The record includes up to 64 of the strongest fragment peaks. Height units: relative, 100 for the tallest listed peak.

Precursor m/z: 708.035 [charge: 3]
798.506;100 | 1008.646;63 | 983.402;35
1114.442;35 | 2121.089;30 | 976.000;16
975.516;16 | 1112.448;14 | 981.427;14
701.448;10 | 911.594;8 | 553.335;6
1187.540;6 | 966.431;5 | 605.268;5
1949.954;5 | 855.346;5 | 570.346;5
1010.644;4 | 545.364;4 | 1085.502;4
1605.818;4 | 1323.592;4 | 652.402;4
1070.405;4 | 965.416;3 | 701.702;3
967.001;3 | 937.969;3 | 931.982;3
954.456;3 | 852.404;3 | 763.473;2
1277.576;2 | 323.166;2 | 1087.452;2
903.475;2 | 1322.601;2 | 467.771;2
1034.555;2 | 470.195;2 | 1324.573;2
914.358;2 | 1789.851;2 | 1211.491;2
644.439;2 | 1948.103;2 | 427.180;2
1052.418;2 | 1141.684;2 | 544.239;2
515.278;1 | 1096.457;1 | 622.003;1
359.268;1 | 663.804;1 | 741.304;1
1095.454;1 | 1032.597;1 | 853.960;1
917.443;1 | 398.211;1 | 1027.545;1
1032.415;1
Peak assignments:
| m/z | ion |
|---|---|
| 359.27 | y3 |
| 545.36 | y5 |
| 644.44 | y6 |
| 701.45 | y7 |
| 798.51 | y8 |
| 911.59 | y9 |
| 1008.65 | y10 |
| 570.35 | y11++ |
| 515.28 | b6 |
| 741.30 | b8 |
| 855.35 | b9 |
| 983.40 | b11 |
| 1114.44 | b12 |
| 1211.49 | b13 |
| 1324.57 | b14 |
| 398.21 | b5-H2O |
| 553.34 | int PGVSVL |
Best candidate: AVSGTVSDNAGMPLPGVSVLVK with an aluminium ion in place of three protons (+23.958 Da); the site is not settled (90%)
Observed mass: 2121.083 Da

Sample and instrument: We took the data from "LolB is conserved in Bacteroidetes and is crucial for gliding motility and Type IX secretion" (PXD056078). The sample material stems from Flavobacterium johnsoniae. Digestion enzyme: trypsin. Spectrometer: timsTOF Pro.